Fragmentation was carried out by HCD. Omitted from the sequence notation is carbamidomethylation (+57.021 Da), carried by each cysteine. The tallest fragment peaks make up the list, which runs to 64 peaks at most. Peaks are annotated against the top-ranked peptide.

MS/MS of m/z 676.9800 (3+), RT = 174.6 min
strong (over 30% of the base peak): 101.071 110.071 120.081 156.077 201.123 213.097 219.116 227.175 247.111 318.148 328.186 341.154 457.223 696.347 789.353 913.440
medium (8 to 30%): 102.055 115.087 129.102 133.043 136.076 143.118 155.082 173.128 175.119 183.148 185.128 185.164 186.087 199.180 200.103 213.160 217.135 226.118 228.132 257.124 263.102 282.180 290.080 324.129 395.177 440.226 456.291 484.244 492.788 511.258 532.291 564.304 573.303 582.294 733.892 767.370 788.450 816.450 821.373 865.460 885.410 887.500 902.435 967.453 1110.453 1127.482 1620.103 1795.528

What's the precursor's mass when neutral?
Mass (neutral) 2027.918 Da, computed as (m/z − 1.00728) × 3.

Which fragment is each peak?
* 101.07 = imm(Q)
* 102.06 = imm(E)
* 110.07 = imm(H)
* 133.04 = imm(C(cam))
* 156.08 = y(1)
* 213.10 = y(2)
* 219.12 = a(2)
* 247.11 = b(2)
* 257.12 = int. AAN
* 318.15 = b(3)
* 324.13 = y(3)-NH3
* 341.15 = y(3)
* 440.23 = y(4)
* 511.26 = y(5)
* 582.29 = y(6)
* 696.35 = y(7)
* 767.37 = y(8)
* 789.35 = b(8)
* 885.41 = b(9)-NH3
* 902.44 = b(9)
* 967.45 = y(10)
* 1110.45 = y(11)-NH3
* 1127.48 = y(11)

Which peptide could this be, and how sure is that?
M[+15.9949]VAAATNNLCEAANAAVQGH [high, 99%]

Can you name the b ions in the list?
b2, b3, b8 and b9.